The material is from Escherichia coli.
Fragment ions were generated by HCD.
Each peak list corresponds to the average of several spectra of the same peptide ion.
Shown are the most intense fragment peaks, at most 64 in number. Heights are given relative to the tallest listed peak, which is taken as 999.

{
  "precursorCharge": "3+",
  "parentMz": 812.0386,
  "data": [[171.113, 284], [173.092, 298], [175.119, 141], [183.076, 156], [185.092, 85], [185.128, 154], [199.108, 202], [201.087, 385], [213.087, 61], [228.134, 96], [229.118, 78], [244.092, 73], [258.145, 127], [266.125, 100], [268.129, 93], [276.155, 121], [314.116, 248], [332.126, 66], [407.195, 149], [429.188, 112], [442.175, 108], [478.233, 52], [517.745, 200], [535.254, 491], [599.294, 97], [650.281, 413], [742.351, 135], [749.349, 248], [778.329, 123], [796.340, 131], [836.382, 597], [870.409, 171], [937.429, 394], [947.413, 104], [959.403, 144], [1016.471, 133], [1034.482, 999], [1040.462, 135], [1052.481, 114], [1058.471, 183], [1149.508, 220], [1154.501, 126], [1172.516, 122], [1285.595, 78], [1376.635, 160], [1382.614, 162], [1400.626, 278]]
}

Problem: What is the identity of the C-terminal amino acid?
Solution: Lysine [K].

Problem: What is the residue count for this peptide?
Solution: A total of 24 residues.

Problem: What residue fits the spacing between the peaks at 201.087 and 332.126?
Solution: A difference of 131.039 is observed; it matches methionine (M), residue mass 131.040.

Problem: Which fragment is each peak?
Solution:
  276.16 y2+ +EK
  407.20 y3+ +M
  478.23 y4+ +A
  535.25 y5+ +G
  268.13 y5++
  650.28 y6+ +D
  749.35 y7+ +V
  836.38 y8+ +S
  937.43 y9+ +T
  1034.48 y10+ +P
  517.75 y10++
  1149.51 y11+ +D
  1376.64 y14+ +GGL
  201.09 b2+ +EA
  332.13 b3+ +M
  796.34 b8+
  959.40 b9+ +Y
  1058.47 b10+ +V
  1172.52 b12+ +GG
  1285.60 b13+ +L
  1400.63 b14+ +D
  258.15 y2-H2O+
  1016.47 y10-H2O+
  183.08 b2-H2O+
  314.12 b3-H2O+
  442.18 b4-H2O+
  778.33 b8-H2O+
  1040.46 b10-H2O+
  1154.50 b12-H2O+
  1382.61 b14-H2O+
  173.09 a2+
  171.11 int GL
  185.09 int DP-CO
  199.11 int PT
  213.09 int DP
  228.13 int GGL
  229.12 int LD
  244.09 int DGA
  266.13 int GAH
  429.19 int GAHY

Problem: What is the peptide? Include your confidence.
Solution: EAMQAGAHYVGGLDPTSVDGAMEK
How sure: very high
Runners-up: nothing close

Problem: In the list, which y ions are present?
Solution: y2, y3, y4, y5, y6, y7, y8, y9, y10, y11 and y14.